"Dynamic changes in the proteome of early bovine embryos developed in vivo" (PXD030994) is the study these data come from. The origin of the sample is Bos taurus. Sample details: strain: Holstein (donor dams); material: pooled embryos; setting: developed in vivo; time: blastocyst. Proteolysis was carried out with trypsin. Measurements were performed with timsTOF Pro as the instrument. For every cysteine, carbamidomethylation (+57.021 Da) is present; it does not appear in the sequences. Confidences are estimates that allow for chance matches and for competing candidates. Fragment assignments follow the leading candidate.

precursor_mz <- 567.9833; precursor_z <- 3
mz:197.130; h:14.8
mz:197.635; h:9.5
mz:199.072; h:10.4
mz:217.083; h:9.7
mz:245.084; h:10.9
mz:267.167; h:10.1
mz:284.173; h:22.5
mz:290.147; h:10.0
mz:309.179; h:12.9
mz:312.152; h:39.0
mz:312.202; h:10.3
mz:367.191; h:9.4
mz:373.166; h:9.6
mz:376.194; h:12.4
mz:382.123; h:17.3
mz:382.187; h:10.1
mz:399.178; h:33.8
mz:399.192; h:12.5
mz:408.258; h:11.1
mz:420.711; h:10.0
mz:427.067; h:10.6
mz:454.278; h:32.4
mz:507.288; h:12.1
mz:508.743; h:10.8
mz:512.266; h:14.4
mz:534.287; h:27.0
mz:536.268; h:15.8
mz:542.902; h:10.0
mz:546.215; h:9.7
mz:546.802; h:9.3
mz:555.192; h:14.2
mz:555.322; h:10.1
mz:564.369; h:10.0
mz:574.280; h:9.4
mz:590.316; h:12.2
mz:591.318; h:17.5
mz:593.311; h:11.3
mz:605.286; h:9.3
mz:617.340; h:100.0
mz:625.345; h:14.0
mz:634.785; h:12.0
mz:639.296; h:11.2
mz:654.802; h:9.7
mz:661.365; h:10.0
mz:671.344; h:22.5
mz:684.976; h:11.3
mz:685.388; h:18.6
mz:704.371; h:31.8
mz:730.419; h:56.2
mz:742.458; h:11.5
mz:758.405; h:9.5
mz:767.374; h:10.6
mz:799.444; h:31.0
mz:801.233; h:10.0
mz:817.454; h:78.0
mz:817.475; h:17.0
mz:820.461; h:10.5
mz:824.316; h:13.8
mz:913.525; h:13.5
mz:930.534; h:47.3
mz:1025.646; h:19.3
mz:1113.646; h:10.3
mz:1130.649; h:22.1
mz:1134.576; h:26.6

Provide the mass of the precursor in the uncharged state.
1700.928 Da. Working: subtract the proton mass 1.00728 from the m/z, then multiply by 3.

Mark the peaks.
{"y2": 284.17, "y4": 454.28, "y5": 617.34, "y5++": 309.18, "y6": 730.42, "y7": 817.45, "y8": 930.53, "y10": 1130.65, "y7-H2O": 799.44, "y8-NH3": 913.53, "y10-NH3": 1113.65, "b3-H2O": 312.15, "int. SE-H2O": 199.07, "int. SE": 217.08}

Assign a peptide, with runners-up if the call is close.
{"EISELSLLSLYGIHK": "confident, 98%"}

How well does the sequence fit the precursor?
The computed m/z is 567.9856; the error is therefore -4.0 ppm.

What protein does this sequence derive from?
Prostatic acid phosphatase (ACP3, A6H730), residues 239 to 253.